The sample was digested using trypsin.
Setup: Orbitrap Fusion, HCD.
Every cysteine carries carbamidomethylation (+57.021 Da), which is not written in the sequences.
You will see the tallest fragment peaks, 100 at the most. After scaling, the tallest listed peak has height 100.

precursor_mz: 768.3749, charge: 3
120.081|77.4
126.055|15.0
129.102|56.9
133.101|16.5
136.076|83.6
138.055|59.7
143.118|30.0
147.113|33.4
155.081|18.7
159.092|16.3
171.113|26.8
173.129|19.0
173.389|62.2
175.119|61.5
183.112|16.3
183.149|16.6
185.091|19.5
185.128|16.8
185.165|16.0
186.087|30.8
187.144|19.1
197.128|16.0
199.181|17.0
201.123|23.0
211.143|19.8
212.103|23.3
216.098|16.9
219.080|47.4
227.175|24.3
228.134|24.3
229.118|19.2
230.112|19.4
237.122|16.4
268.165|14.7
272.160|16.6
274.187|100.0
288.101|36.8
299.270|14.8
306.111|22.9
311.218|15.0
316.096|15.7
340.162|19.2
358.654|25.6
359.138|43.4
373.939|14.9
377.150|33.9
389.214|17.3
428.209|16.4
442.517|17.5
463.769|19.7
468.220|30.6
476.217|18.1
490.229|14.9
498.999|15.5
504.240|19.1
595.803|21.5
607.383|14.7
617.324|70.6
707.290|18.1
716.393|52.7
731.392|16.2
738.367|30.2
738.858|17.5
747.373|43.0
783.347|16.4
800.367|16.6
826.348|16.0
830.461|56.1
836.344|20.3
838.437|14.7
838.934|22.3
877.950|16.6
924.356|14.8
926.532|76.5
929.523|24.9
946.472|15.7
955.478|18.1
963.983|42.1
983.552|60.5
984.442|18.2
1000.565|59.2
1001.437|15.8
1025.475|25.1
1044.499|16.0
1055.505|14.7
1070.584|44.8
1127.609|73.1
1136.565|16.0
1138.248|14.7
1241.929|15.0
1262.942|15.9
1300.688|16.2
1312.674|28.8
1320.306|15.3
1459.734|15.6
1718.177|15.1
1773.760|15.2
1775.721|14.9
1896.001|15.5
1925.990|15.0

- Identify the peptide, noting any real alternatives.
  {"AM[Oxidation]SAPGNAQFGQGSGPIVLDDVR": "very high"}

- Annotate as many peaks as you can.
  175.12,y1
274.19,y2
389.21,y3
504.24,y4
617.32,y5
716.39,y6
926.53,y8
463.77,y8 2+
983.55,y9
1070.58,y10
1127.61,y11
1312.67,y13
963.98,y19 2+
219.08,b2
306.11,b3
377.15,b4
877.95,y17-H2O 2+
955.48,y19-NH3 2+
155.08,b2-CH4SO
288.10,b3-H2O
359.14,b4-H2O
826.35,b9-H2O
268.17,int GPI
340.16,int APGN
468.22,int PGNAQ
120.08,immonium F

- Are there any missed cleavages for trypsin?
  It has none.

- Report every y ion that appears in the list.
  y1, y2, y3, y4, y5, y6, y8, y9, y10, y11, y13 and y19.

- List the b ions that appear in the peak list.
  b2, b3 and b4.

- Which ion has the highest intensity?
  m/z 274.187 corresponds to y2, i.e. the last 2 residues (VR), charge 1+.